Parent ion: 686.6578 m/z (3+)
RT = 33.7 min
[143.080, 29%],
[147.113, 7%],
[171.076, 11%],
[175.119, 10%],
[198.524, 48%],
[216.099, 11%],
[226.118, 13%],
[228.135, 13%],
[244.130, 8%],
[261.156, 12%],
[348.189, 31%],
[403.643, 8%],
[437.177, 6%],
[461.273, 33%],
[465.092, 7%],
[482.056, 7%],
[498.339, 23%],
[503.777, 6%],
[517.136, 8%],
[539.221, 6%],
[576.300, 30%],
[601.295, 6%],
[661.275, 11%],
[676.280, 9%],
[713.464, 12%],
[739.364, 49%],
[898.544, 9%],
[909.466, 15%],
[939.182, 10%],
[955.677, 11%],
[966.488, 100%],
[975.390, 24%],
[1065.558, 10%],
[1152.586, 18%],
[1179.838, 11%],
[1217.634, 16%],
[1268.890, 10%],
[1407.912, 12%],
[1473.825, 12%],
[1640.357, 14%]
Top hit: [+57.0215]-GTHGEHTESVGGIYDLSNK 65%
Precursor neutral mass: 2056.952 Da
Annotation: 147.113 = y1 | 261.156 = y2 | 348.189 = y3 | 461.273 = y4 | 576.300 = y5 | 739.364 = y6 | 909.466 = y8 | 966.488 = y9 | 1065.558 = y10 | 1152.586 = y11 | 216.099 = b2 | 539.221 = b5 | 676.280 = b6 | 244.130 = y2-NH3 | 975.390 = b9-H2O | 228.135 = GGI internal

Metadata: The analysed material came from Schistosoma mansoni. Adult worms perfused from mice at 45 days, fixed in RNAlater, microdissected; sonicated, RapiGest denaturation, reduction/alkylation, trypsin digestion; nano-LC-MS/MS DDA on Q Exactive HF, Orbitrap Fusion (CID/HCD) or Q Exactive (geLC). Recorded for this sample: material: esophageal fragment; time: adult, 45 days after mouse infection. The proteins were cleaved with trypsin.